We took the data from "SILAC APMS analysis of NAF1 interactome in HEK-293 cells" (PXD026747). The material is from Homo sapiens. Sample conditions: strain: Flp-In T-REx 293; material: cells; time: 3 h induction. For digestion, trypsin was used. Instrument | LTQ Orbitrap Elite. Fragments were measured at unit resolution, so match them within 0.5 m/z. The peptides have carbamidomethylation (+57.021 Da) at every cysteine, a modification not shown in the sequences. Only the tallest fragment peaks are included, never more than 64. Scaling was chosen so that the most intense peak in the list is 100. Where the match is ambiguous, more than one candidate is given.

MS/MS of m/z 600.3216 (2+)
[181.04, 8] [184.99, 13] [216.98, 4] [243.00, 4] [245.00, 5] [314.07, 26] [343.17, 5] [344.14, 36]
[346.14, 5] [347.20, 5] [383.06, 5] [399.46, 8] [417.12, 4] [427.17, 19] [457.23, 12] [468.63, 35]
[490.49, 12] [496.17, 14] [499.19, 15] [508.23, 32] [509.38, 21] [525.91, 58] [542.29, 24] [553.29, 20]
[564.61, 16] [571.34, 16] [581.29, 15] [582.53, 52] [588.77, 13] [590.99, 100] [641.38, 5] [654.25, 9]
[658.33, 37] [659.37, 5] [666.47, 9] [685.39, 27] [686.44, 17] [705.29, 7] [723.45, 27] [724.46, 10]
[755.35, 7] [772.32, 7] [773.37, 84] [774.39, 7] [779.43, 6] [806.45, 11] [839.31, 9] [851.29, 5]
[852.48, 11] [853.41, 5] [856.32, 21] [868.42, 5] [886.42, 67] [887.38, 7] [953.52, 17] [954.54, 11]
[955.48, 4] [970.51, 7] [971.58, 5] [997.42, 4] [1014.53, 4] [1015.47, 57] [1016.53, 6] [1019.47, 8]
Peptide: ALELDSNLYR(+6.02) (firm, 99%)
Mods: a heavy SILAC label on R10
Precursor error: -0.2 ppm
Share of listed intensity explained: 56%
Bonds covered: 8 of 9
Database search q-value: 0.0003
Protein: Myosin-9 (MYH9, P35579)
Neutral mass: 1198.629 Da
Order not fixed by the main ion series: A1-L2
Assigned peaks: {"590.99": "precursor-H2O^2+", "773.37": "y6", "886.42": "y7", "1015.47": "y8", "658.33": "y5", "344.14": "y2", "508.23": "y8^2+", "314.07": "b3", "542.29": "b5", "856.32": "b8", "553.29": "y4-H2O", "427.17": "b4", "571.34": "y4", "184.99": "b2", "457.23": "y3", "839.31": "b8-NH3", "1019.47": "b9", "181.04": "y1", "755.35": "y6-H2O", "887.38": "y7 iso1", "774.39": "y6 iso1", "1016.53": "y8 iso1", "659.37": "y5 iso1", "641.38": "y5-NH3", "868.42": "y7-H2O", "997.42": "y8-H2O"}